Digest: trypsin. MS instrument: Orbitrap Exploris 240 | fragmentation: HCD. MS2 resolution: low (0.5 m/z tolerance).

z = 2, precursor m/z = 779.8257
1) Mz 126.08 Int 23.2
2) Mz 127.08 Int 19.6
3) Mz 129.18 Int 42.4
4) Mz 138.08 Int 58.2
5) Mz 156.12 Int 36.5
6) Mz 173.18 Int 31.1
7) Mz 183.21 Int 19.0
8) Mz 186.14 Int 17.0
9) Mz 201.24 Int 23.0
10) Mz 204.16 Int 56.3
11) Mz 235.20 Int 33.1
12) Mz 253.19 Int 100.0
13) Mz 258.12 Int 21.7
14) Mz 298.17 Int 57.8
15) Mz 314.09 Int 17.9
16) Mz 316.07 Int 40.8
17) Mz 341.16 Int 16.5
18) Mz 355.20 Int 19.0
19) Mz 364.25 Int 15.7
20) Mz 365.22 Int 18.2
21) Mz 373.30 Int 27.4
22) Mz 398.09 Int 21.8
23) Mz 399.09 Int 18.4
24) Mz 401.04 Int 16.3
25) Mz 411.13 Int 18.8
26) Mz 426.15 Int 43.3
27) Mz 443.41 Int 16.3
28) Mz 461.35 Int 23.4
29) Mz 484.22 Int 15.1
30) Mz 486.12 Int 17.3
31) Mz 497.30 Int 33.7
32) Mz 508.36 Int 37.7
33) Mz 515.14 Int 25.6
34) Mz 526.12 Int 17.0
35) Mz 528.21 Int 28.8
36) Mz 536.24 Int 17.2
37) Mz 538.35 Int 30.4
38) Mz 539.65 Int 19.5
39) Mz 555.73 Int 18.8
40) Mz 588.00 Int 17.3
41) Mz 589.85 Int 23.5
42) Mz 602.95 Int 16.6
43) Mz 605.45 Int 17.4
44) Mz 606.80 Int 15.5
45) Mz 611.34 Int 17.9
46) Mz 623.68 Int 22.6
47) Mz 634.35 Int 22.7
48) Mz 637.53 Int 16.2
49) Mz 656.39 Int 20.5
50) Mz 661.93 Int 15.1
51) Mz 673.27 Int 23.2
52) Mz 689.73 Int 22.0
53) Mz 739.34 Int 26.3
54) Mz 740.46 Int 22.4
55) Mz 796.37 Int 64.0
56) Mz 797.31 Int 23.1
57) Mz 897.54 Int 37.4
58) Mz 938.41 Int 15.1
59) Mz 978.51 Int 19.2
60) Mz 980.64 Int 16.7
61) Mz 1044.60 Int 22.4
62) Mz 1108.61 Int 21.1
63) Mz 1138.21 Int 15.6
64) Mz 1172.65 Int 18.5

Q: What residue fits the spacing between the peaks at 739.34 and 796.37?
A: gap=57.03; residue=glycine (G); residue mass=57.02

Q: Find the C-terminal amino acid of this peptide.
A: Histidine [H].

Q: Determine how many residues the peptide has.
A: Residue count: 17.

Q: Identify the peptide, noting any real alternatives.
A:
* EADAGAM(ox)TGSGGPTSPH (99%)

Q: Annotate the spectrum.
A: 138.08 -> y1-H2O | 156.12 -> y1 | 173.18 -> a2 | 183.21 -> b2-H2O | 201.24 -> b2 | 235.20 -> y2-H2O | 253.19 -> y2 | 298.17 -> b3-H2O | 316.07 -> b3 | 426.15 -> b5-H2O | 497.30 -> b6-H2O | 515.14 -> b6 | 538.35 -> y5 | 634.35 -> y7-H2O or a7 | 739.34 -> y8 | 796.37 -> y9 | 797.31 -> y9 iso1 | 897.54 -> y10 | 1044.60 -> y11 | 1172.65 -> y13

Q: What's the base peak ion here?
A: That's y2 at m/z 253.19, in other words the last 2 residues (PH), charge 1+.

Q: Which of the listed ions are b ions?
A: b2, b3 and b6.

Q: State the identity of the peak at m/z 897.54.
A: The identity of the m/z 897.54 peak is y10: the last 10 residues (TGSGGPTSPH), charge 1+.

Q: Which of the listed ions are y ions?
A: y1, y2, y5, y8, y9, y10, y11 and y13.